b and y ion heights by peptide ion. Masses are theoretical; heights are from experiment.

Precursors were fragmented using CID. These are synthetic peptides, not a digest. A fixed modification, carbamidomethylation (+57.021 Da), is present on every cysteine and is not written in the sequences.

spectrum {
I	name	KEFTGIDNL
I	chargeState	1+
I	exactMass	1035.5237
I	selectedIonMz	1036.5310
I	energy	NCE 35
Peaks
361.17=0.5 <y3>
405.21=3.3 <b3>
474.26=0.7 <y4>
506.26=7.0 <b4>
531.28=0.9 <y5>
563.28=4.6 <b5>
632.33=11.3 <y6>
676.37=45.9 <b6>
779.39=17.4 <y7>
791.39=100.0 <b7>
905.44=30.3 <b8>
908.44=5.1 <y8>
}

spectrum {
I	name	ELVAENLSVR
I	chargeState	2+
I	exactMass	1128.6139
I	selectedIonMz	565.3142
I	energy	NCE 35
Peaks
175.12=9.1 <y1>
243.13=18.7 <b2>
274.19=23.8 <y2>
342.20=14.7 <b3>
359.20=0.9 <y6 2+>
361.22=65.4 <y3>
413.24=7.5 <b4>
444.25=36.4 <y8 2+>
474.30=22.3 <y4>
542.28=10.5 <b5>
588.35=67.7 <y5>
656.33=2.6 <b6>
717.39=58.5 <y6>
769.41=7.9 <b7>
788.43=100.0 <y7>
856.44=5.9 <b8>
887.49=48.0 <y8>
955.51=4.3 <b9>
1000.58=0.7 <y9>
}

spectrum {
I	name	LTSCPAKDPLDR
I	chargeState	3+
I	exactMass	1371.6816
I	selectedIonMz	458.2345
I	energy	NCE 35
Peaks
175.12=1.6 <y1>
202.12=0.1 <y3 2+>
215.14=9.9 <b2>
250.65=3.2 <y4 2+>
290.15=0.7 <y2>
302.17=0.2 <b3>
308.16=1.1 <y5 2+>
372.21=2.4 <y6 2+>
379.70=0.3 <b7 2+>
403.23=1.1 <y3>
437.21=6.2 <b8 2+>
456.25=0.1 <y8 2+>
462.20=0.1 <b4>
485.74=0.5 <b9 2+>
500.28=12.3 <y4>
536.27=3.3 <y9 2+>
542.28=0.3 <b10 2+>
559.25=0.3 <b5>
579.78=100.0 <y10 2+>
599.79=1.1 <b11 2+>
615.31=3.1 <y5>
630.29=36.0 <b6>
630.31=36.0 <y11 2+>
743.40=0.9 <y6>
758.39=0.4 <b7>
814.44=0.1 <y7>
873.41=1.2 <b8>
911.49=0.7 <y8>
970.47=0.1 <b9>
1071.53=0.1 <y9>
}

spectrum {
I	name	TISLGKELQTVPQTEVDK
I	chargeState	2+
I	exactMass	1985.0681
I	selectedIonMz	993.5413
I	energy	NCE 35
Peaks
302.17=0.5 <b3>
361.21=1.8 <y3>
415.26=0.3 <b4>
472.28=1.5 <b5>
490.25=1.4 <y4>
508.77=0.5 <y9 2+>
536.31=0.2 <b10 2+>
585.84=0.1 <b11 2+>
591.30=3.6 <y5>
600.37=3.0 <b6>
629.34=12.8 <y11 2+>
634.37=0.2 <b12 2+>
693.86=1.2 <y12 2+>
698.40=0.5 <b13 2+>
719.36=1.4 <y6>
729.41=5.2 <b7>
757.91=4.8 <y13 2+>
786.42=3.5 <y14 2+>
813.44=0.7 <b15 2+>
816.41=100.0 <y7>
842.50=10.0 <b8>
842.96=10.0 <y15 2+>
886.48=12.3 <y16 2+>
915.48=13.0 <y8>
920.49=43.4 <b17 2+>
943.02=1.4 <y17 2+>
970.56=6.0 <b9>
1016.53=11.3 <y9>
1071.60=5.4 <b10>
1144.58=7.1 <y10>
1170.67=39.2 <b11>
1257.67=9.4 <y11>
1267.73=0.8 <b12>
1386.71=12.0 <y12>
1395.78=1.7 <b13>
1496.83=2.0 <b14>
1514.81=1.2 <y13>
1571.83=3.5 <y14>
1625.87=2.1 <b15>
1684.91=0.2 <y15>
1724.94=1.4 <b16>
1771.94=0.6 <y16>
1839.97=3.0 <b17>
}

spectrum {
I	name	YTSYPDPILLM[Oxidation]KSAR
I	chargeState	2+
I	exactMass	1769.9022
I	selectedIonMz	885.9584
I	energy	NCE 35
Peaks
265.12=3.6 <b2>
333.19=3.8 <y3>
352.15=2.4 <b3>
417.75=0.9 <y7 2+>
461.28=3.9 <y4>
515.21=7.2 <b4>
522.82=14.1 <y9 2+>
580.33=1.9 <y10 2+>
608.32=7.3 <y5>
612.27=1.5 <b5>
628.86=36.5 <y11 2+>
710.39=25.2 <y12 2+>
721.40=14.1 <y6>
727.29=32.1 <b6>
753.90=13.7 <y13 2+>
763.38=2.0 <b13 2+>
804.43=9.8 <y14 2+>
824.35=2.9 <b7>
834.49=14.0 <y7>
937.43=3.2 <b8>
947.57=1.6 <y8>
1044.62=100.0 <y9>
1050.51=1.2 <b9>
1159.65=7.0 <y10>
1163.60=1.0 <b10>
1256.70=85.4 <y11>
1310.63=1.6 <b11>
1419.77=1.6 <y12>
1438.73=1.6 <b12>
1506.80=2.8 <y13>
1525.76=0.6 <b13>
1596.80=2.2 <b14>
1607.85=0.3 <y14>
}

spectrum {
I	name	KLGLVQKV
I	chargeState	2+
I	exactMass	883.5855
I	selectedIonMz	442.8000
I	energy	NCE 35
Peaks
237.16=0.2 <y4 2+>
242.19=14.5 <b2>
246.18=26.5 <y2>
256.18=0.5 <b5 2+>
299.21=3.1 <b3>
320.21=1.2 <b6 2+>
322.21=1.1 <y6 2+>
374.24=10.8 <y3>
378.75=2.9 <y7 2+>
384.26=39.0 <b7 2+>
412.29=26.2 <b4>
473.31=21.1 <y4>
511.36=44.0 <b5>
586.39=4.1 <y5>
639.42=82.2 <b6>
643.41=100.0 <y6>
756.50=93.9 <y7>
767.51=34.7 <b7>
}

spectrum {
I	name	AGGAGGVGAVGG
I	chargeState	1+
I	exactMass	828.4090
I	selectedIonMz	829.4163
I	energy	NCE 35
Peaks
257.12=0.5 <b4>
303.17=0.1 <y4>
314.15=0.8 <b5>
360.19=0.4 <y5>
371.17=1.3 <b6>
459.26=2.0 <y6>
470.24=10.8 <b7>
516.28=3.0 <y7>
527.26=2.6 <b8>
573.30=5.5 <y8>
598.29=22.7 <b9>
644.34=2.1 <y9>
697.36=100.0 <b10>
701.36=6.2 <y10>
754.38=18.6 <b11>
758.38=0.4 <y11>
}

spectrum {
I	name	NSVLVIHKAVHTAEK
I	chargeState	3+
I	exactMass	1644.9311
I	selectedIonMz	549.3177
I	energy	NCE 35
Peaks
174.10=2.0 <y3 2+>
202.08=6.1 <b2>
276.16=0.4 <y2>
293.15=0.9 <y5 2+>
301.15=12.1 <b3>
342.69=0.6 <y6 2+>
347.19=0.5 <y3>
378.21=2.0 <y7 2+>
382.23=0.2 <b7 2+>
414.23=4.0 <b4>
442.25=6.7 <y8 2+>
446.27=0.4 <b8 2+>
448.24=2.4 <y4>
510.78=3.8 <y9 2+>
513.30=6.0 <b5>
531.33=8.0 <b10 2+>
567.32=14.0 <y10 2+>
585.30=5.2 <y5>
599.86=0.7 <b11 2+>
616.86=28.1 <y11 2+>
626.39=0.5 <b6>
650.38=1.4 <b12 2+>
673.40=100.0 <y12 2+>
684.37=5.8 <y6>
685.90=1.7 <b13 2+>
722.94=74.7 <y13 2+>
750.42=6.7 <b14 2+>
755.40=4.3 <y7>
763.45=1.8 <b7>
766.45=13.2 <y14 2+>
883.50=1.2 <y8>
891.54=0.3 <b8>
1020.56=0.1 <y9>
1061.65=0.4 <b10>
1133.64=0.1 <y10>
1370.79=0.1 <b13>
}

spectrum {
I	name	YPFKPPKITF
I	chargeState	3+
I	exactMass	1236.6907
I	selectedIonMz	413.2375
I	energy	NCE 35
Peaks
166.09=11.7 <y1>
261.12=5.8 <b2>
267.13=2.4 <y2>
268.65=0.6 <b4 2+>
303.19=1.3 <y5 2+>
317.17=3.2 <b5 2+>
351.71=9.1 <y6 2+>
365.70=0.6 <b6 2+>
380.22=0.5 <y3>
408.19=0.2 <b3>
415.76=0.5 <y7 2+>
429.75=0.1 <b7 2+>
486.29=1.4 <b8 2+>
489.29=20.8 <y8 2+>
508.31=1.0 <y4>
536.29=11.7 <b4>
536.81=18.3 <b9 2+>
537.82=100.0 <y9 2+>
605.37=3.3 <y5>
633.34=0.3 <b5>
702.42=16.3 <y6>
830.51=1.5 <y7>
858.49=0.1 <b7>
977.58=0.2 <y8>
}

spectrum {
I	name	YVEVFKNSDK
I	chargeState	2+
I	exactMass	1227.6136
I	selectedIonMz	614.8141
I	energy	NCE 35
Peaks
262.14=2.9 <y2>
263.14=30.1 <b2>
296.16=0.1 <y5 2+>
349.17=3.4 <y3>
369.69=1.7 <y6 2+>
383.71=0.1 <b6 2+>
392.18=32.9 <b3>
419.23=3.3 <y7 2+>
440.73=0.1 <b7 2+>
463.21=25.8 <y4>
483.75=64.9 <y8 2+>
484.25=64.9 <b8 2+>
491.25=10.8 <b4>
533.28=28.8 <y9 2+>
541.76=0.8 <b9 2+>
591.31=22.1 <y5>
638.32=4.7 <b5>
738.38=75.1 <y6>
766.41=1.2 <b6>
837.45=53.8 <y7>
880.46=2.2 <b7>
966.49=100.0 <y8>
967.49=43.3 <b8>
1065.56=2.7 <y9>
1082.52=20.8 <b9>
}

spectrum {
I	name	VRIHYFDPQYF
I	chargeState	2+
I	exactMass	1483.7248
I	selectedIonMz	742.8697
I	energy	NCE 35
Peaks
256.18=1.9 <b2>
329.15=5.7 <y2>
335.20=0.8 <b5 2+>
369.26=2.5 <b3>
457.21=4.8 <y3>
466.24=3.1 <b7 2+>
506.32=15.8 <b4>
554.26=45.0 <y4>
578.80=56.8 <b9 2+>
615.28=3.1 <y9 2+>
660.33=100.0 <b10 2+>
669.29=36.7 <y5>
669.38=36.7 <b5>
816.36=17.9 <y6>
816.45=17.9 <b6>
931.48=81.5 <b7>
979.42=6.1 <y7>
1028.53=1.7 <b8>
1116.48=2.0 <y8>
1156.59=11.6 <b9>
1229.56=1.6 <y9>
1319.65=0.6 <b10>
1385.66=0.1 <y10>
}

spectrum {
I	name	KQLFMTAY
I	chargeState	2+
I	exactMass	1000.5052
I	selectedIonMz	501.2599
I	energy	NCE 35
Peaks
182.08=52.1 <y1>
253.12=12.4 <y2>
257.16=3.5 <b2>
259.16=0.7 <b4 2+>
354.17=14.4 <y3>
370.24=16.5 <b3>
375.20=3.6 <b6 2+>
410.72=34.0 <b7 2+>
485.21=21.5 <y4>
517.31=16.2 <b4>
632.27=13.9 <y5>
648.35=25.1 <b5>
745.36=4.3 <y6>
749.40=17.4 <b6>
820.44=100.0 <b7>
873.42=0.8 <y7>
}

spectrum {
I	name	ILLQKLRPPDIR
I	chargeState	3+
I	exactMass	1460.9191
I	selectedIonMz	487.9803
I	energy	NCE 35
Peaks
175.12=4.5 <y1>
202.12=0.3 <y3 2+>
227.18=14.5 <b2>
288.20=100.0 <y2>
298.71=0.3 <b5 2+>
299.17=0.9 <y5 2+>
340.26=3.4 <b3>
355.25=2.1 <b6 2+>
377.22=2.2 <y6 2+>
403.23=5.4 <y3>
433.30=9.8 <b7 2+>
433.76=13.3 <y7 2+>
468.32=5.9 <b4>
481.83=13.3 <b8 2+>
497.81=6.9 <y8 2+>
500.28=0.6 <y4>
530.36=1.2 <b9 2+>
561.84=21.0 <y9 2+>
587.87=90.6 <b10 2+>
596.41=19.3 <b5>
597.34=14.6 <y5>
618.38=92.9 <y10 2+>
644.41=2.7 <b11 2+>
674.92=11.7 <y11 2+>
709.50=2.2 <b6>
753.44=0.2 <y6>
865.60=4.9 <b7>
866.52=2.3 <y7>
1059.70=0.1 <b9>
}